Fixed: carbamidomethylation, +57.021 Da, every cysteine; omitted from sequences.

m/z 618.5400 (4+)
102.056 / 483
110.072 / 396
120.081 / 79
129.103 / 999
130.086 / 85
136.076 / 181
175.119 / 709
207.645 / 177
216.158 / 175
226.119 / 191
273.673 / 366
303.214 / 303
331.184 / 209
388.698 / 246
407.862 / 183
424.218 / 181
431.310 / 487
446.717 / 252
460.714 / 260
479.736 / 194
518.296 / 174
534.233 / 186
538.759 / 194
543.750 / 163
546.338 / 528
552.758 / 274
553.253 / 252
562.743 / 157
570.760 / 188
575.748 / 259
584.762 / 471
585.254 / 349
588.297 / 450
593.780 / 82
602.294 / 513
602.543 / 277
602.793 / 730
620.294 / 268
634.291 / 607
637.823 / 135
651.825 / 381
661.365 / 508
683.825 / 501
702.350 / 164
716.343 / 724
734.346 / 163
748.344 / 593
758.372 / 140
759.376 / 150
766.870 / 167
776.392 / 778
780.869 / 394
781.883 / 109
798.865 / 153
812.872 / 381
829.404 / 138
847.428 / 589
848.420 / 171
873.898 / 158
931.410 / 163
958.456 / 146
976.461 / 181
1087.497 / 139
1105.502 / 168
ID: GRYREEEM[Oxidation]TVVEEADDDKKR - 99%
Modifications: oxidation on M8
Elemental formula: C100H163N31O40S
Precursor mass error: -3.5 ppm
Share of listed intensity explained: 60%
Bond coverage: 13 of 19
From protein: Beta-catenin-like protein 1 (CTNNBL1, Q8WYA6)
Species: Homo sapiens
Observed mass: 2470.131 Da
Residues whose order the peaks leave open: G1-E7
Peak assignments:
y6: 776.392
y10++: 602.793
y1: 175.119
b10++: 634.291
b12++: 748.344
y7: 847.428
y4: 546.338
y5: 661.365
b11++: 683.825
y3: 431.310
imm(E): 102.056
b9++: 584.762
b13++: 812.872
y4++: 273.673
y2: 303.214
prec-CH4SO++++: 602.543
b7++: 460.714
b9-H2O++: 575.748
y9++: 553.253
y6++: 388.698
y5++: 331.184
y8-H2O++: 479.736
b8++: 534.233
y8: 976.461
y7++: 424.218
imm(Y): 136.076
y3-NH3++: 207.645
y3++: 216.158
y9: 1105.502
y6-NH3: 759.376
y8-H2O: 958.456
y6-H2O: 758.372
y9-H2O: 1087.497
y7-H2O: 829.404
y10-H2O++: 593.780

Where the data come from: The sample was prepared from Homo sapiens. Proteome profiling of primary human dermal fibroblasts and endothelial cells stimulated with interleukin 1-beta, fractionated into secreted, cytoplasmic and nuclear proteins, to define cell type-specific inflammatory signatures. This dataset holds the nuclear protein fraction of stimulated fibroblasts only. Recorded for this sample: material: fibroblast cells; treatment: interleukin 1-beta; extract: nuclear protein fraction; method: data-dependent LC-MS/MS, Q Exactive, label-free. Digest: trypsin. Peptides were fragmented with HCD.